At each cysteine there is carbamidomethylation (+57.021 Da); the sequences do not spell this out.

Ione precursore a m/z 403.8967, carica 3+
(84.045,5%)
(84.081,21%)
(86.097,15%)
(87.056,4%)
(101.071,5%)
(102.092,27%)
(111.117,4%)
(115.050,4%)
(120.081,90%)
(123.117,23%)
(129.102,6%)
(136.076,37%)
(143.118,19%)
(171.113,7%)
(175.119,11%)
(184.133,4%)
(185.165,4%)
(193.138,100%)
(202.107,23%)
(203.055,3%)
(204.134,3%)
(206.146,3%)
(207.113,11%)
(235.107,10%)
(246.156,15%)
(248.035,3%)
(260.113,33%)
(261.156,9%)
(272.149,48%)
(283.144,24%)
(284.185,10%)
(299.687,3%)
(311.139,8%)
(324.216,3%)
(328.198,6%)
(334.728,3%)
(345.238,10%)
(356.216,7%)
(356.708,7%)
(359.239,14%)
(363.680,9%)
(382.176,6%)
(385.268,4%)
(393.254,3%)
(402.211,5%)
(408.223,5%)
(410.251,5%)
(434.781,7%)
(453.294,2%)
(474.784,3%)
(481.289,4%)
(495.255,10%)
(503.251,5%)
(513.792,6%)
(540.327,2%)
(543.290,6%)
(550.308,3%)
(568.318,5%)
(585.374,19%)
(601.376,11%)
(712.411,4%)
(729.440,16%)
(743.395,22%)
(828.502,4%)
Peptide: FYAVQK[GG]LAR
Posterior probability: 99%
Not ruled out: nothing close
Modified residues: a diglycine remnant of ubiquitin on K6 | Molecular formula: C56H88N16O14 | Calculated mass: 1208.6666 Da | Error: +1.4 ppm | Matched intensity: 34% | Taxon: Mus musculus | Residues whose order the peaks leave open: F1-Y2
Annotated peaks:
  84.045 Q-NH3 immonium
  86.097 L/I immonium
  101.071 Q immonium
  120.081 F immonium
  136.076 Y immonium
  175.119 y1
  246.156 y2
  283.144 a2
  311.139 b2
  356.708 y5-NH3++
  359.239 y3
  382.176 b3
  601.376 y4
  712.411 y5-NH3
  729.440 y5
  828.502 y6
Likely co-fragmented peptide: RPVGASFSFGGK (3+), giving y2 204.134, y3 261.156, y4 408.223, b4 410.251, b5 481.289, y5 495.255, b6 568.318

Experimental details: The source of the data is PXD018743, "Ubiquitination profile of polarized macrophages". Derived from Mus musculus. Recorded for this sample: material: macrophages; treatment: interleukin-4; extract: K-ε-GG ubiquitin remnant peptide enrichment. The proteins had been digested by trypsin. Setup: Q Exactive, HCD.